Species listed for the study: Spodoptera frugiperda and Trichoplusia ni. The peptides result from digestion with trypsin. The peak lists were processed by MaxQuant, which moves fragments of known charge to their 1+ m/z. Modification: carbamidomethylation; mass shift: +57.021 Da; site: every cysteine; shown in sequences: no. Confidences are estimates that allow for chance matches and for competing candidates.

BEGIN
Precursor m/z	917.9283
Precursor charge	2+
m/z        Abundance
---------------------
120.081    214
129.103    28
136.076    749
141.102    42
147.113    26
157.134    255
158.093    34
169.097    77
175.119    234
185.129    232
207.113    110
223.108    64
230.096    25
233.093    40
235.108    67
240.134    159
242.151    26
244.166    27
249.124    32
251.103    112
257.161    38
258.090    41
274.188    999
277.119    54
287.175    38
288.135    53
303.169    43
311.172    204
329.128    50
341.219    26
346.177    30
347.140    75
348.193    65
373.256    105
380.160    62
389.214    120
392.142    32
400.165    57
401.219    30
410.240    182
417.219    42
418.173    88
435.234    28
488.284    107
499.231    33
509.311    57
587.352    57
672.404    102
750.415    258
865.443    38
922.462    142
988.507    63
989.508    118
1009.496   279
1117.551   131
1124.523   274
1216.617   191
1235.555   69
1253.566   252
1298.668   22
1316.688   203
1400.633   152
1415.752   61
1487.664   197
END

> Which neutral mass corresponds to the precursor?
1833.842 Da, from (m/z − 1.00728) × 2.

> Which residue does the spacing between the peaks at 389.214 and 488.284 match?
The match is valine (V): gap 99.070, residue mass 99.068.

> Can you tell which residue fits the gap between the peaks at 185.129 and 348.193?
For a gap of 163.064, the match is tyrosine (Y), with residue mass 163.063.

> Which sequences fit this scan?
ALYSFEDSGDYVVDVR
How sure: 0.99

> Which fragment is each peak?
274.188 is y2, 136.076 is Imm-Y, 1009.496 is y9, 1124.523 is y10, 750.415 is y6, 157.134 is a2, 1253.566 is y11, 175.119 is y1, 185.129 is b2, 120.081 is Imm-F, 1487.664 is y13, 1400.633 is y12, 922.462 is y8, 389.214 is y3, 251.103 is int(YS), 207.113 is int(SF-CO), 488.284 is y4, 1235.555 is y11-H2O, 235.108 is int(SF), 348.193 is b3, 223.108 is int(YS-CO), 587.352 is y5, 277.119 is int(FE), 233.093 is int(YS-H2O), 865.443 is y7, 257.161 is y2-NH3, 158.093 is y1-NH3, 249.124 is int(FE-CO)